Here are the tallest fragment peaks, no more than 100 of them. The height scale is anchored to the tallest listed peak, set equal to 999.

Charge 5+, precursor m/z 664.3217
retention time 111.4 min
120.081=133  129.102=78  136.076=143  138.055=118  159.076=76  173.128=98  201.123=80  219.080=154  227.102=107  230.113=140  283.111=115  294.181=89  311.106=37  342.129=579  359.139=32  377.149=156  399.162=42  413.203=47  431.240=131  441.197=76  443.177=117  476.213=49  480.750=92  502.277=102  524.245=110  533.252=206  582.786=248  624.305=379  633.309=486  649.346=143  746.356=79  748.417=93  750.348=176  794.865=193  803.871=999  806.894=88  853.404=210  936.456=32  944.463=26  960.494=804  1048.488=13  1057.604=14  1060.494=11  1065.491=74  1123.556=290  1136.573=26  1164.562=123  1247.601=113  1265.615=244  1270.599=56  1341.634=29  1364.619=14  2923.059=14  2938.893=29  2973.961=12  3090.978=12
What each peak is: 120.081 Imm-F | 129.102 y(1)-H2O | 136.076 Imm-Y | 159.076 internal SA | 173.128 internal VT-CO | 201.123 internal VT | 219.080 internal AM[Oxidation] | 227.102 internal PE | 230.113 internal SAA | 283.111 internal M[Oxidation]Y-CO | 294.181 y(2) | 311.106 internal M[Oxidation]Y | 342.129 internal PED | 377.149 internal SAAM[Oxidation] | 431.240 y(3) | 441.197 internal PEDV | 443.177 internal TPED | 480.750 y(8) 2+ | 502.277 y(4) | 524.245 b(9)-H2O 2+ | 533.252 b(9) 2+ | 582.786 b(10) 2+ | 624.305 b(11)-H2O 2+ | 633.309 b(11) 2+ | 649.346 y(5) | 746.356 b(13) 2+ | 748.417 y(6) | 750.348 y(13) 2+ | 794.865 b(14)-H2O 2+ | 803.871 b(14) 2+ | 806.894 y(14) 2+ | 853.404 b(15) 2+ | 936.456 b(8) | 944.463 b(17)-H2O 2+ | 960.494 y(8) | 1065.491 b(9) | 1123.556 y(9) | 1136.573 a(10) | 1164.562 b(10) | 1247.601 b(11)-H2O | 1265.615 b(11) | 1270.599 y(10) | 1341.634 y(11)
Proposed peptides:
  ELVDRHGEEVTPEDVLSAAM[Oxidation]YPDVFAHFK (prob. 99%)
Chemical formula: C148H221N37O48S
Calculated mass: 3316.5710 Da
Precursor mass error: +0.3 ppm
Backbone bonds with an ion: 17 of 28
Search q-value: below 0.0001
Measured neutral mass: 3316.572 Da

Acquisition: In terms of species, the sample is from Homo sapiens. Sample conditions: strain: MDA-MB-231; material: cell lysate; extract: RNA pull-down with biotinylated antisense probe, on-bead tryptic digest. The protease used was trypsin. Acquisition details: instrument Orbitrap Exploris 480, fragmentation HCD.